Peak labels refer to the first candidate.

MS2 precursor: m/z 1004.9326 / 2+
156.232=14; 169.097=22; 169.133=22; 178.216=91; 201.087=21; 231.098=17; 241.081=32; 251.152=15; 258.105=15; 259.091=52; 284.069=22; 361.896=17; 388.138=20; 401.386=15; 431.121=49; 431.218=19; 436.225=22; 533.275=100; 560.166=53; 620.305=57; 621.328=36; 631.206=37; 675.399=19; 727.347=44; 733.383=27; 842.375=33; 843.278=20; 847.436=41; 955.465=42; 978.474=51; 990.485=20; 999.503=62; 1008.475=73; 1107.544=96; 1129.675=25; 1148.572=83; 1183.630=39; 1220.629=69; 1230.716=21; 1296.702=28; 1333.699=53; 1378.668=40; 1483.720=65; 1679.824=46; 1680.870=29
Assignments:
284.07: b3-H2O
431.12: b4
436.23: y4
533.28: y5
560.17: b5
620.31: y6
631.21: b6
733.38: y7
843.28: b8-H2O
847.44: y8
978.47: y9
1148.57: y11
1378.67: y13
Top candidate: C[Pyro-carbamidomethyl]SAEEATEGLMNLSPSAMK (0.70)
Precursor neutral mass: 2007.851 Da

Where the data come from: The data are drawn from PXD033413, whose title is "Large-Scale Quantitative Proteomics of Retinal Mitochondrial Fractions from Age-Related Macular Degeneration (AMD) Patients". Sample organism: Homo sapiens. Sample conditions: material: retinal pigment epithelium, organelle-enriched fraction; clinical group: early AMD (Minnesota Grading System stage 2). The protein sample was treated with trypsin for digestion. Instrument used: Orbitrap Fusion Lumos.